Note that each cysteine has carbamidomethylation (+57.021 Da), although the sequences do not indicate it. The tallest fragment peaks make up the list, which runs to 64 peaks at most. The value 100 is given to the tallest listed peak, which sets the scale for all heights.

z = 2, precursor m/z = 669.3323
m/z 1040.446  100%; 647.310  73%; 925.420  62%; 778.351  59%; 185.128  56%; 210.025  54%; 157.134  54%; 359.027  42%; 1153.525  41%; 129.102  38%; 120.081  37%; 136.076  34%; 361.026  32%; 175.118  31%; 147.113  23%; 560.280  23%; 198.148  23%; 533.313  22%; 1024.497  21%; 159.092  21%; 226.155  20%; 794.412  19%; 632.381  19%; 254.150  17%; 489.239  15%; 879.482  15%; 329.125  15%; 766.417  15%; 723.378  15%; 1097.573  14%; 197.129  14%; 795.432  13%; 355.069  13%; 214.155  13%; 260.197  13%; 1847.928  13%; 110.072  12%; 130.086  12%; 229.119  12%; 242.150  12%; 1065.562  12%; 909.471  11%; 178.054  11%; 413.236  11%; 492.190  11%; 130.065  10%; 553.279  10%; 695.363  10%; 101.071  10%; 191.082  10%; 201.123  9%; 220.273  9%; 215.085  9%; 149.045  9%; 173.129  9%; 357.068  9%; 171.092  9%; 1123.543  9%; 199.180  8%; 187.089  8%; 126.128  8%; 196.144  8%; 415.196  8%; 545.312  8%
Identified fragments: 101.071 = imm(Q), 120.081 = imm(F), 157.134 = a2, 175.118 = y1, 185.128 = b2, 201.123 = internal ID-CO, 229.119 = internal ID, 413.236 = b4, 489.239 = y4, 560.280 = y5, 647.310 = y6, 778.351 = y7, 925.420 = y8, 1040.446 = y9, 1153.525 = y10
Potential peptides:
1) ALIDFMSAAQDR: 99%
Modified residues: none; Chemical formula: C57H92N16O19S; Calculated monoisotopic mass: 1336.6445 Da; Error: +4.1 ppm; Matched intensity: 44%; Bond coverage: 8 of 11; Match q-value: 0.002; Neutral mass: 1336.650 Da

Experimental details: Enzymatic digestion was performed using trypsin. Fragment m/z values are singly charged equivalents where a charge could be assigned, and as recorded otherwise.